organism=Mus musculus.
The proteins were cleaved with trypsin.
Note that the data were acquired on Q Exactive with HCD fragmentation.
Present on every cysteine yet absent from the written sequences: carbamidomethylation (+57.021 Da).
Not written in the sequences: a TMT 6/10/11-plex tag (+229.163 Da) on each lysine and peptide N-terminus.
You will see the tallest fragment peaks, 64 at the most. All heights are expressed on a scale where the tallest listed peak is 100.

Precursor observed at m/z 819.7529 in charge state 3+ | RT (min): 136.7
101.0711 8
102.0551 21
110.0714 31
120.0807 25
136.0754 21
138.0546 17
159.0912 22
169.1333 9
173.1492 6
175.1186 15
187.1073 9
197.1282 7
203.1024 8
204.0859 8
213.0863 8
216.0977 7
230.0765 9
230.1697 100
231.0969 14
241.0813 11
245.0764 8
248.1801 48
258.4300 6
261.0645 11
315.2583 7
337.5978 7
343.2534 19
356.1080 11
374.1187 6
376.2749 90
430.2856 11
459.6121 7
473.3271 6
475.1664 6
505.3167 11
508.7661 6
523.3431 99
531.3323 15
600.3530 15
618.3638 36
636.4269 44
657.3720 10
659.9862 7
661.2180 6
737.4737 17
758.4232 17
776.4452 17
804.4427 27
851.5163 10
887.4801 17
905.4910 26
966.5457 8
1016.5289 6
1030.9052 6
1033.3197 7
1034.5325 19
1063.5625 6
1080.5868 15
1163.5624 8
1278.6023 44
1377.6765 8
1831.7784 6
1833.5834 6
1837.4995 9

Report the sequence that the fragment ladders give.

Given a precursor m/z of 819.7529 and a charge of 3+, the neutral mass equals 2456.237 Da.

Reading from the C-terminal end, the y series starts at water plus a proton (19.018):
y1 376.2749: +357.2571 = K(+229.16)
y2 523.3431: +147.0682 = F
y3 636.4269: +113.0838 = L/I
y4 737.4737: +101.0468 = T
y5 851.5163: +114.0426 = N
y6 966.5457: +115.0294 = D
y7 1080.5868: +114.0411 = N
Step from the final y ion to the whole peptide (MH+): 1376.66 = a gap, not read here

b ions: N-terminus first, starting mass one proton (1.007):
b1 343.2534: +342.2461 = L/I with the terminal +229.16
b2 430.2856: +87.0322 = S
b3 531.3323: +101.0467 = T
b4 618.3638: +87.0315 = S
b5 804.4427: +186.0789 = W
b6 905.4910: +101.0483 = T
b7 1034.5325: +129.0415 = E
b9 1278.6023: +244.0698 = a gap (could be D + E, or M(+15.99) + P, in either order)
b10 1377.6765: +99.0742 = V

Partial sequence: LSTSWTE<244.0698>VNDNTLFK. L stands for leucine or isoleucine, which have the same mass.

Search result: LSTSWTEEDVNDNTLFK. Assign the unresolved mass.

ED accounts for the 244.0698 gap (calc. 244.070).
Total: 2456.248 Da calculated, 2456.237 Da from the precursor.

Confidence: confident
Fragment matches: 376.2749 = y1 | 523.3431 = y2 | 636.4269 = y3 | 737.4737 = y4 | 851.5163 = y5 | 966.5457 = y6 | 1080.5868 = y7 | 343.2534 = b1 | 430.2856 = b2 | 531.3323 = b3 | 618.3638 = b4 | 804.4427 = b5 | 905.4910 = b6 | 1034.5325 = b7 | 1278.6023 = b9 | 1377.6765 = b10 | 1063.5625 = y7-NH3 | 600.3530 = b4-H2O | 887.4801 = b6-H2O | 1016.5289 = b7-H2O | 315.2583 = a1 | 776.4452 = a5 | 203.1024 = internal-TE-CO | 213.0863 = internal-TE-H2O | 216.0977 = internal-NT | 230.0765 = internal-ND | 231.0969 = internal-TE | 245.0764 = internal-ED | 356.1080 = internal-EED-H2O | 374.1187 = internal-EED | 475.1664 = internal-TEED | 102.0551 = Imm-E | 120.0807 = Imm-F | 159.0912 = Imm-W | 230.1697 = tag ion